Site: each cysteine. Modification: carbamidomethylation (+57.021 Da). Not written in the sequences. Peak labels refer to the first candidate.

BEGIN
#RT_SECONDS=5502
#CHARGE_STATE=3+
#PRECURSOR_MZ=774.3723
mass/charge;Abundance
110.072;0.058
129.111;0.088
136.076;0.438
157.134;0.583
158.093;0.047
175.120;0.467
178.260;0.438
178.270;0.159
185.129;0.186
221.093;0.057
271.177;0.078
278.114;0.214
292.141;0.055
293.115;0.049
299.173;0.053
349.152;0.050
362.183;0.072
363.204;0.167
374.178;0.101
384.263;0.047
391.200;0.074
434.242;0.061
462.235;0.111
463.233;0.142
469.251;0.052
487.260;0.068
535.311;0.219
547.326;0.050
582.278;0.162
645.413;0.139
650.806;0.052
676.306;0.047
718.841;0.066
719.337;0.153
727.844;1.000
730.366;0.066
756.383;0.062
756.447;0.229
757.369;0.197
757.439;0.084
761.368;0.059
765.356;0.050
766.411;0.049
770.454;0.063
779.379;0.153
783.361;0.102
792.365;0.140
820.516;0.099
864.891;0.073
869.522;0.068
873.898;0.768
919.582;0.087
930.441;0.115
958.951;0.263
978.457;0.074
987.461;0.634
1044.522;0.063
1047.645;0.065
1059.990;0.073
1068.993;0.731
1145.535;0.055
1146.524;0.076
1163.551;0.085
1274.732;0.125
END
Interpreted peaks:
- y(13)^2+, 727.844
- y(15)^2+, 873.898
- y(19)^2+, 1068.993
- y(18)^2+, 987.461
- a(2), 157.134
- y(1), 175.120
- immonium Y, 136.076
- y(17)^2+, 958.951
- y(4), 535.311
- int YGG, 278.114
- b(2), 185.129
- y(10)^2+, 582.278
- y(13)-NH3^2+, 719.337
- y(6), 779.379
- y(14)^2+, 792.365
- y(16)^2+, 930.441
- b(5), 462.235
- y(14)-H2O^2+, 783.361
- y(10), 1163.551
- y(10)-NH3, 1146.524
- y(18)-H2O^2+, 978.457
- int IYGG, 391.200
- y(15)-H2O^2+, 864.891
- y(19)-H2O^2+, 1059.990
- y(13)-H2O^2+, 718.841
- a(5), 434.242
- y(6)-H2O, 761.368
- immonium H, 110.072
- int YG, 221.093
- y(10)-H2O, 1145.535
- int PGH, 292.141
- y(11)^2+, 650.806
- int YE, 293.115
- y(1)-NH3, 158.093
Leading candidate: AIYGGIYEPGHPTADEDGFRR
Match confidence: 99%
Molecular formula: C103H149N29O33; Calculated mass: 2320.0873 Da; Error: +3.4 ppm; Matched intensity: 71%; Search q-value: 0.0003; From protein: non-reducing end alpha-L-arabinofuranosidase (RHE_PE00195, Q2K0I6); Residues: 31-51; Measured neutral mass: 2320.095 Da; Stretches of unproven order: A1-I2, P9-G10, P12-D15, E16-D17, G18-R20

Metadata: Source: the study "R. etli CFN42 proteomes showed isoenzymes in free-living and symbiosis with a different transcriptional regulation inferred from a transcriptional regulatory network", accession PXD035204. The sample was obtained from Rhizobium etli CFN 42. Sample conditions: strain: CFN42; material: bacteroids from root nodules; setting: symbiosis with Phaseolus vulgaris; time: 18 days post-inoculation. Proteolytic enzyme: trypsin. Measured on LTQ (HCD).